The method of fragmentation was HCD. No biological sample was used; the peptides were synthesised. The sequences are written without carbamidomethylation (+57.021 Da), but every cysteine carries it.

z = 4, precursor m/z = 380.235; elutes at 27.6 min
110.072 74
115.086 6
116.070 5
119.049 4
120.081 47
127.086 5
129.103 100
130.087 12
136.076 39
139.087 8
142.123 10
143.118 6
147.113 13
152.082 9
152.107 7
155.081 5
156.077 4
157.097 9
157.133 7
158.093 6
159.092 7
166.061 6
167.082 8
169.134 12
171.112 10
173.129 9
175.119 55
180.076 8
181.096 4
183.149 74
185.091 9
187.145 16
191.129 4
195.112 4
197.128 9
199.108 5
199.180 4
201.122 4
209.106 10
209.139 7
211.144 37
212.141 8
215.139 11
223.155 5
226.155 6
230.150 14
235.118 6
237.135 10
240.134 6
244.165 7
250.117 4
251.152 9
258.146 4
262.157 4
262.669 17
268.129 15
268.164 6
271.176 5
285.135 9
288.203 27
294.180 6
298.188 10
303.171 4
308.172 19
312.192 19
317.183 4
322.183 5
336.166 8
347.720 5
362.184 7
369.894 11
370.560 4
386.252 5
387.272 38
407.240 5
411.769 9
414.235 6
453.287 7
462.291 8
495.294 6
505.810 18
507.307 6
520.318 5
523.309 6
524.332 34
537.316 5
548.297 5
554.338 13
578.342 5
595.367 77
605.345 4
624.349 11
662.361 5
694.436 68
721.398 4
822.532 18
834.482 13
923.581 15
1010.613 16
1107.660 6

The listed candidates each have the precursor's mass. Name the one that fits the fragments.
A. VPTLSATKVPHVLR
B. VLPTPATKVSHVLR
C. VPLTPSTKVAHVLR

C; VPLTPSTKVAHVLR. The b and y ions that match come to 9 for A, 10 for B and 19 for C.

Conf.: 0.99
Labelled peaks: y1 = 175.119; y2 = 288.203; y3 = 387.272; y4 = 524.332; y4++ = 262.669; y5 = 595.367; y5++ = 298.188; y6 = 694.436; y6++ = 347.720; y7 = 822.532; y7++ = 411.769; y8 = 923.581; y8++ = 462.291; y9 = 1010.613; y9++ = 505.810; y10 = 1107.660; y10++ = 554.338; y10+++ = 369.894; b2 = 197.128; y1-NH3 = 158.093; y2-NH3 = 271.176; y4-NH3 = 507.307; y5-NH3 = 578.342; y8-H2O++ = 453.287; a2 = 169.134; internal-VA-CO = 143.118; internal-PS-CO = 157.097; internal-PS-H2O = 167.082; internal-VA = 171.112; internal-TP-H2O = 181.096; internal-PL-CO = 183.149; internal-PS = 185.091; internal-LT-CO = 187.145; internal-TP = 199.108; internal-AH = 209.106; internal-HV-CO = 209.139; internal-PL = 211.144; internal-TK-H2O = 212.141; internal-LT = 215.139; internal-TK = 230.150; internal-HV = 237.135; internal-PLT-H2O = 294.180; internal-VAH = 308.172; internal-PLT = 312.192; internal-STK = 317.183; internal-VAHV = 407.240; internal-PSTK = 414.235; imm H = 110.072